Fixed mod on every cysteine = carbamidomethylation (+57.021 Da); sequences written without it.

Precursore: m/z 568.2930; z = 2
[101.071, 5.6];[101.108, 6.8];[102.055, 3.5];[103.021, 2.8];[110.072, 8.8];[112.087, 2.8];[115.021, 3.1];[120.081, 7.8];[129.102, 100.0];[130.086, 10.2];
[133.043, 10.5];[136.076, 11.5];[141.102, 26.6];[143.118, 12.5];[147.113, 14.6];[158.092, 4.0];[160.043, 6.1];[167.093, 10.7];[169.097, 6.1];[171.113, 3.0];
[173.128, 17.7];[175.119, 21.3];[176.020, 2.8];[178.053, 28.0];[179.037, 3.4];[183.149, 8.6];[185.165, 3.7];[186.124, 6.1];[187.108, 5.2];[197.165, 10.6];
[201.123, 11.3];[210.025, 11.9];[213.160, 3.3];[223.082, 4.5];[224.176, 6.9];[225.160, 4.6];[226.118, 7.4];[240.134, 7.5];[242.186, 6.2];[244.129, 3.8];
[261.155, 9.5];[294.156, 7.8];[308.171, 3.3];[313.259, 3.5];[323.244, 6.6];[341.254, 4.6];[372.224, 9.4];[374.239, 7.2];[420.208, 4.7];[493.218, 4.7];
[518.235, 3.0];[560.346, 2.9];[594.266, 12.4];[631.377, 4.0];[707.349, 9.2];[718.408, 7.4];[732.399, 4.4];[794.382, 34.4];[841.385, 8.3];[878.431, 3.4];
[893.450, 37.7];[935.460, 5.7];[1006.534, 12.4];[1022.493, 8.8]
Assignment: ISGCSASVLNK, 99%
Share of listed intensity explained: 35%; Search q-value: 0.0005; Observed mass: 1134.571 Da
Ion assignments: Imm-K at 101.108, y1-18 at 129.102, y1-17 at 130.086, Imm-C(cam) at 133.043, y1 at 147.113, a2 at 173.128, b2 at 201.123, b3-18 at 240.134, y2-17 at 244.129, y2 at 261.155, y3 at 374.239, y6 at 631.377, y7 at 718.408, y8 at 878.431, y9 at 935.460, y10 at 1022.493

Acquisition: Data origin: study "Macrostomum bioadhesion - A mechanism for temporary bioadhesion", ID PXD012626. The biological source of the sample is Macrostomum lignano. Cleaved with trypsin. Spectra from Q Exactive, fragmentation method HCD.